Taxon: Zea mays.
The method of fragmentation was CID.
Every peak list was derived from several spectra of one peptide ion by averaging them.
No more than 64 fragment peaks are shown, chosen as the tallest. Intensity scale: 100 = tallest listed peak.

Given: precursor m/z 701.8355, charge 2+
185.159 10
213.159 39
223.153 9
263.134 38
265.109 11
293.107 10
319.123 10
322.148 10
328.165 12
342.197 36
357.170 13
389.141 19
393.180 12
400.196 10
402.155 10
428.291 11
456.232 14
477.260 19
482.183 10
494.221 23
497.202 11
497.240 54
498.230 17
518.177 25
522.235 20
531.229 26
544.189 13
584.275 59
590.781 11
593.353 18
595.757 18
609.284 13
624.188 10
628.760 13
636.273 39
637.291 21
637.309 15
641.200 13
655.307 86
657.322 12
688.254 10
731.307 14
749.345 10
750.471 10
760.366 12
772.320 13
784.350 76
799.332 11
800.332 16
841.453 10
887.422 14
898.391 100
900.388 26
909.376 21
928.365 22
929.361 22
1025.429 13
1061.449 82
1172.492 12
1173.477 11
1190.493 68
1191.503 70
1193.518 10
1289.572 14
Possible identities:
1) IVEYNEASPHPF (prob. 0.99)
Elemental formula: C65H91N15O20; Intensity explained: 64%; Bond coverage: 10 of 11; Stretches of unproven order: P11-F12
Peak identities:
185.159 10 a2
213.159 39 b2
223.153 9 ?
263.134 38 y2
265.109 11 ?
293.107 10 internal EY
319.123 10 ?
322.148 10 internal SPH
328.165 12 y6^2
342.197 36 b3
357.170 13 ?
389.141 19 ?
393.180 12 internal ASPH
400.196 10 y3
402.155 10 internal NEAS
428.291 11 ?
456.232 14 ?
477.260 19 ?
482.183 10 ?
494.221 23 ?
497.202 11 ?
497.240 54 y4
498.230 17 ?
518.177 25 ?
522.235 20 y9-H2O^2
531.229 26 y9^2
544.189 13 ?
584.275 59 y5
590.781 11 ?
593.353 18 ?
595.757 18 y10^2
609.284 13 ?
624.188 10 ?
628.760 13 ?
636.273 39 y11-H2O^2
637.291 21 ?
637.309 15 y6-H2O
641.200 13 ?
655.307 86 y6
657.322 12 ?
688.254 10 ?
731.307 14 b6-NH3
749.345 10 ?
750.471 10 ?
760.366 12 ?
772.320 13 ?
784.350 76 y7
799.332 11 ?
800.332 16 ?
841.453 10 ?
887.422 14 ?
898.391 100 y8
900.388 26 ?
909.376 21 ?
928.365 22 ?
929.361 22 ?
1025.429 13 ?
1061.449 82 y9
1172.492 12 y10-H2O
1173.477 11 y10-NH3
1190.493 68 y10
1191.503 70 y10 iso1
1193.518 10 ?
1289.572 14 y11